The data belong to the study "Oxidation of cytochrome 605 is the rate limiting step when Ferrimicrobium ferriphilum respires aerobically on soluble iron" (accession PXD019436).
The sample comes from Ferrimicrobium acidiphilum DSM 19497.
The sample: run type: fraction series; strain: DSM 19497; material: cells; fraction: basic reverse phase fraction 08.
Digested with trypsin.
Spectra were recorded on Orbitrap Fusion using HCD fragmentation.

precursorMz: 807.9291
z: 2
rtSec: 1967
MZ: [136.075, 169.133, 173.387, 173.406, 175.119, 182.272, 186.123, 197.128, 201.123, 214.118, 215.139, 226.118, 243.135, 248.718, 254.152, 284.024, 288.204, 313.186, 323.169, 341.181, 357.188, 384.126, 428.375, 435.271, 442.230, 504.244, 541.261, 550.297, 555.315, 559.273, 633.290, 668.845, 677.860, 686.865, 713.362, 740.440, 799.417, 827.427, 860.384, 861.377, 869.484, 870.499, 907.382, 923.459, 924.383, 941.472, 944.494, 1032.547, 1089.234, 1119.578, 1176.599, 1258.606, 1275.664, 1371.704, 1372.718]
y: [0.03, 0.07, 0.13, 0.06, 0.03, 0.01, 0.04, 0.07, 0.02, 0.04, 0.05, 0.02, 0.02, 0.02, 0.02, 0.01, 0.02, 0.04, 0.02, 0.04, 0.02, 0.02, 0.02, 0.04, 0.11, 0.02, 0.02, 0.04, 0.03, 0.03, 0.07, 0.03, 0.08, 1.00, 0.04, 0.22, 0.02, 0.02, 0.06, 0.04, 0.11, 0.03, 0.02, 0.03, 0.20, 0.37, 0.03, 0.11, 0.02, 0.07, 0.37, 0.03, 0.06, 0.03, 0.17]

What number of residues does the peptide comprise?
14 amino acid residues.

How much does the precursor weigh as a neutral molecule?
With 1.00728 as the proton mass, (m/z − 1.00728) × 2 = 1613.844 Da.

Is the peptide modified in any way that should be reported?
No.

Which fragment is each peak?
175.119 [y1 +R] | 288.204 [y2 +I] | 740.440 [y6] | 869.484 [y7 +E] | 1032.547 [y8 +Y] | 1119.578 [y9 +S] | 1176.599 [y10 +G] | 1275.664 [y11 +V] | 1372.718 [y12 +P] | 686.865 [y12 2+] | 243.135 [b2 +EI] | 677.860 [y12-H2O 2+] | 215.139 [a2] | 799.417 [p-NH3 2+] | 169.133 [int(PV-CO)] | 197.128 [int(PV)] | 254.152 [int(PVG)] | 341.181 [int(PVGS)] | 504.244 [int(PVGSY)] | 633.290 [int(PVGSYE)] | 136.075 [Imm-Y]

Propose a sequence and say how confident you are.
EIPVGSYEPNQLIR
Confidence: 99%

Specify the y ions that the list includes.
y1, y2, y6, y7, y8, y9, y10, y11 and y12.